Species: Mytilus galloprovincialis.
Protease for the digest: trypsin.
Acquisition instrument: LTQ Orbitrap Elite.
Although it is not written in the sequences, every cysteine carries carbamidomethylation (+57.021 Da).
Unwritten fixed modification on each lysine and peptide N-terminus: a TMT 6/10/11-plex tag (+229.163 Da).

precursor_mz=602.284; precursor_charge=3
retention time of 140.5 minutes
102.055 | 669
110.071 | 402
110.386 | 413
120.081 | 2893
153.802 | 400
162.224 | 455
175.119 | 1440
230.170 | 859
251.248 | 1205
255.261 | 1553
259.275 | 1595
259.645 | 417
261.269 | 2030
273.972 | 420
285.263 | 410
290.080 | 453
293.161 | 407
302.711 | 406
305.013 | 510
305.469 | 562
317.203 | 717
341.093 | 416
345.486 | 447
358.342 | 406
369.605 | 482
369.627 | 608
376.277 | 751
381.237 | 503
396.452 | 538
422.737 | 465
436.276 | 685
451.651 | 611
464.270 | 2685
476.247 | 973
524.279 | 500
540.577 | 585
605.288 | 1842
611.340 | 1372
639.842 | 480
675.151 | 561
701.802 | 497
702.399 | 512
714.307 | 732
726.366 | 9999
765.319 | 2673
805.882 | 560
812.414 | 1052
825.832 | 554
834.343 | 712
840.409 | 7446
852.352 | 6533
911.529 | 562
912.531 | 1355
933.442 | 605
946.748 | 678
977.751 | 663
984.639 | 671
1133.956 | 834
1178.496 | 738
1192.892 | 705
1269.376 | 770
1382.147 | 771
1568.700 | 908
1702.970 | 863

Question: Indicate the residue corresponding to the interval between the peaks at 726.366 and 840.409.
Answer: It works out to 114.043, which fits asparagine (N) (residue mass 114.043).

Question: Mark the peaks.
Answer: {"102.06": "Imm-E", "120.08": "Imm-F", "175.12": "y1", "230.17": "tag ion", "290.08": "int(CE)", "317.20": "b1", "436.28": "a2", "464.27": "b2", "476.25": "y4", "605.29": "y5", "611.34": "b3", "726.37": "b4", "765.32": "y6", "812.41": "a5", "834.34": "y7-H2O", "840.41": "b5", "852.35": "y7"}

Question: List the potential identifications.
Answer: SFFDNISCEATER, high, 99%

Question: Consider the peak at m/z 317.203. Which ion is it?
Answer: At m/z 317.203: b1, corresponding to the first residue (S), charge 1+.